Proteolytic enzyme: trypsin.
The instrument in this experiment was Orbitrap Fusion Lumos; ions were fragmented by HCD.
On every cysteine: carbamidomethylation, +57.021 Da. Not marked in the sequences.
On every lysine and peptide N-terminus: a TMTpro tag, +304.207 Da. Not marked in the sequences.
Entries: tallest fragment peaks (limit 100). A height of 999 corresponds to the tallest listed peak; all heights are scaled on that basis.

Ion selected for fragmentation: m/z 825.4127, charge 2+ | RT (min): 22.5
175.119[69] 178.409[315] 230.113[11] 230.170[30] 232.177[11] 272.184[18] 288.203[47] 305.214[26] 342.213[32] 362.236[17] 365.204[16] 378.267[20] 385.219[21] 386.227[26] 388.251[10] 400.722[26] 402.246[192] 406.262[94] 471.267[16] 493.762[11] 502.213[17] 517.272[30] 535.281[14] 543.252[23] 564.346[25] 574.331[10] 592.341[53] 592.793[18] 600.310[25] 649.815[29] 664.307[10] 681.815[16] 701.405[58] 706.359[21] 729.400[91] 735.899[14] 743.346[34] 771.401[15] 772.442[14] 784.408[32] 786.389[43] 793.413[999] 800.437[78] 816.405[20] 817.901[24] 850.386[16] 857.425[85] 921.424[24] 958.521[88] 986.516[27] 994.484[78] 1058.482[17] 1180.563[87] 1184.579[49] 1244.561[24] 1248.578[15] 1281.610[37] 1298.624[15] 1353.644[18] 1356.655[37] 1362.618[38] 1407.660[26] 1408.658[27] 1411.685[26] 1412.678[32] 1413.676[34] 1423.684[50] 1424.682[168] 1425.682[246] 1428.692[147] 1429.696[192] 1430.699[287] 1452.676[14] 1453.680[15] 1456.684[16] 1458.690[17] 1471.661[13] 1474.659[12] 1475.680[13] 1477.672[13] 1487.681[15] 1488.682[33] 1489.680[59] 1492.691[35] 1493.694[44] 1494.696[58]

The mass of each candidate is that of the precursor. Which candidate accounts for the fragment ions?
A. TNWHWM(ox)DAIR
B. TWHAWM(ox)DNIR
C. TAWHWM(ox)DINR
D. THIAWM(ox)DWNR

Chosen: B (TWHAWM(ox)DNIR).

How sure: very high, 99%
Fragment assignments:
175.119 y1
288.203 y2
305.214 intact tag
378.267 a1
385.219 y3-NH3
402.246 y3
406.262 b1
493.762 b5++
517.272 y4
564.346 a2
574.331 b2-H2O
592.341 b2
600.310 y5-CH4SO
664.307 y5
681.815 b8++
701.405 a3
729.400 b3
772.442 a4
786.389 y6-CH4SO
793.413 prec-CH4SO++
800.437 b4
816.405 prec-H2O++
850.386 y6
857.425 y7-CH4SO
921.424 y7
958.521 a5
986.516 b5
994.484 y8-CH4SO
1058.482 y8
1180.563 y9-CH4SO
1184.579 b7-CH4SO
1244.561 y9
1248.578 b7
1298.624 b8-CH4SO
1362.618 b8
1458.690 b9-NH3